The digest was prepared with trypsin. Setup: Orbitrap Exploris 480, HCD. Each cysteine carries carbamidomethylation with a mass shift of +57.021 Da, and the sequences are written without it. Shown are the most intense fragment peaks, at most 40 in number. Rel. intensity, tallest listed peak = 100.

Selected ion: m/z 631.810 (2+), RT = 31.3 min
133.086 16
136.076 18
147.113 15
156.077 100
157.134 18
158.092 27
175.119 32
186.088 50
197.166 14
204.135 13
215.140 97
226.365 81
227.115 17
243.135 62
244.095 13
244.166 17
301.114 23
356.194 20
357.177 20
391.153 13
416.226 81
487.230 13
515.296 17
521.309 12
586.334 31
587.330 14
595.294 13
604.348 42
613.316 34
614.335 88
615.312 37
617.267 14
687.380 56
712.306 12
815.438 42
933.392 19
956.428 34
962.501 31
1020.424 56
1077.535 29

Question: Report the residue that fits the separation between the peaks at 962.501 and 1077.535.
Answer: Peak-to-peak difference 115.034; matches aspartate (D), residue mass 115.027.

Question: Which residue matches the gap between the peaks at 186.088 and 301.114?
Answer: Observed difference: 115.026. Matching residue: aspartate (D). Residue mass: 115.027.

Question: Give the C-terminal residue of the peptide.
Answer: Arginine, i.e. R.

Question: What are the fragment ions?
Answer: 416.23 y4+, 687.38 y7+, 186.09 b2+, 815.44 y8+, 175.12 y1+, 586.33 y6+, 962.50 y9+, 1077.54 y10+, 158.09 a2+, 301.11 b3+, 515.30 y5+

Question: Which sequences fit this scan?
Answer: NADFQTAVPGSR
Certainty: firm, 99%

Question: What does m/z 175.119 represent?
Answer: m/z 175.119 is due to y1+, that is, the last residue (R), charge 1+.

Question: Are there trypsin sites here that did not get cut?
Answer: Zero.